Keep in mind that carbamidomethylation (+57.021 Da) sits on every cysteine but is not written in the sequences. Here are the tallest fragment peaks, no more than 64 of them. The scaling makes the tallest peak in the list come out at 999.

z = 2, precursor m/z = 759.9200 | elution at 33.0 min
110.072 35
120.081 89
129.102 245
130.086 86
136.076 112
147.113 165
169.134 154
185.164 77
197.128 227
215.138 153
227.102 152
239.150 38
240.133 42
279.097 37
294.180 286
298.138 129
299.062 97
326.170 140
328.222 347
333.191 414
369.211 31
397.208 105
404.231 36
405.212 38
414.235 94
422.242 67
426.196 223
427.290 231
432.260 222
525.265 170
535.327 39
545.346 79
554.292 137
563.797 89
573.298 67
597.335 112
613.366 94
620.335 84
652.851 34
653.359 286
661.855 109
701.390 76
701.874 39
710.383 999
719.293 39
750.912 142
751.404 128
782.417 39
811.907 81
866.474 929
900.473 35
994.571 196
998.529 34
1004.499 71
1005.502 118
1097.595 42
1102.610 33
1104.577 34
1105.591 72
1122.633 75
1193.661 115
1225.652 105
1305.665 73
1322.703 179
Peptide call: VPEAQKPSFLQFK (confident, 99%)
Chemical formula: C72H111N17O19
Error: +0.8 ppm
From protein: ATP synthase subunit d, mitochondrial (NEZAVI_LOCUS8225, A0A9P0HAY4)
Protein positions: 20-32
Organism: Nezara viridula
Order taken from the database: P7-F9
Peak annotations:
ion	m/z
immonium F	120.08
y1-H2O	129.10
y1-NH3	130.09
y1	147.11
a2	169.13
b2	197.13
PE internal	227.10
y2	294.18
PEA internal	298.14
b3	326.17
a4	369.21
b4	397.21
y3-H2O	404.23
y3-NH3	405.21
y3	422.24
PEAQ internal	426.20
b5	525.27
y4	535.33
PEAQK internal	554.29
PSFLQ internal	573.30
y10++	597.34
y11-H2O++	652.85
b6	653.36
y11++	661.86
y12-NH3++	701.87
y12++	710.38
prec-H2O++	750.91
prec-NH3++	751.40
y7	866.47
y8	994.57
b10	1097.60
y9-NH3	1105.59
y9	1122.63
y10	1193.66
b11	1225.65
y11-NH3	1305.67
y11	1322.70

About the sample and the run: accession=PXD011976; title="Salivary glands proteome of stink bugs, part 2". The biological material was derived from Nezara viridula. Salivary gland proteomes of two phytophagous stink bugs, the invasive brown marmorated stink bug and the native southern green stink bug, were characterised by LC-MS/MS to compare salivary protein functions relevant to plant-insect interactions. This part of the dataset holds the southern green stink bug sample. enzyme=trypsin. For these measurements the instrument was Q Exactive Plus.